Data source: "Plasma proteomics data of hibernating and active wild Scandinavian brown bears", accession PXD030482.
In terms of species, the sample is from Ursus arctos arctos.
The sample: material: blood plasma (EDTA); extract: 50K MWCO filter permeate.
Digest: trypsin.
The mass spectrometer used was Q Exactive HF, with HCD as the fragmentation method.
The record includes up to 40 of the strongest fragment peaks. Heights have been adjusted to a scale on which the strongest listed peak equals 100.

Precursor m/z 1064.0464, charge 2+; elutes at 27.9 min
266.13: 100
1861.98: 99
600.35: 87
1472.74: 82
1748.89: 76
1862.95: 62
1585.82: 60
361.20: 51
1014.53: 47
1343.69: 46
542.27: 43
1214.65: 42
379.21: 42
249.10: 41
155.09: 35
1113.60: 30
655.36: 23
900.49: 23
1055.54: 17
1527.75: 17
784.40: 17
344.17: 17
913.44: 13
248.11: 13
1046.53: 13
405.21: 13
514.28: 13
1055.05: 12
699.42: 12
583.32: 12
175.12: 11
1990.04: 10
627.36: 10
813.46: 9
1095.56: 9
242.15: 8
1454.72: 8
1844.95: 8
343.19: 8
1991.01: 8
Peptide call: HQLYIEETVNSNVPTNLR
Conf.: 0.99
Other contenders: -
Modifications: none | Calculated mass: 2126.0756 Da | Error: +1.2 ppm | Protein: Fibrinogen beta chain (FGB, A0A8M1FDK5) | Residues: 260-277 | Measured neutral mass: 2126.078 Da | Order not fixed by the main ion series: P14-L17
Annotated peaks:
266.13: 100 <b2>
1861.98: 99 <y16>
600.35: 87 <y5>
1472.74: 82 <y13>
1748.89: 76 <y15>
1862.95: 62 <none>
1585.82: 60 <y14>
361.20: 51 <b3-H2O>
1014.53: 47 <y9>
1343.69: 46 <y12>
542.27: 43 <b4>
1214.65: 42 <y11>
379.21: 42 <b3>
249.10: 41 <b2-NH3>
155.09: 35 <none>
1113.60: 30 <y10>
655.36: 23 <b5>
900.49: 23 <y8>
1055.54: 17 <prec-NH3++>
1527.75: 17 <b13>
784.40: 17 <b6>
344.17: 17 <none>
913.44: 13 <b7>
248.11: 13 <b2-H2O>
1046.53: 13 <none>
405.21: 13 <internal-QLY>
514.28: 13 <a4>
1055.05: 12 <prec-H2O++>
699.42: 12 <y6>
583.32: 12 <y5-NH3>
175.12: 11 <y1>
1990.04: 10 <y17>
627.36: 10 <a5>
813.46: 9 <y7>
1095.56: 9 <b9-H2O>
242.15: 8 <internal-QL>
1454.72: 8 <y13-H2O>
1844.95: 8 <y16-NH3>
343.19: 8 <none>
1991.01: 8 <none>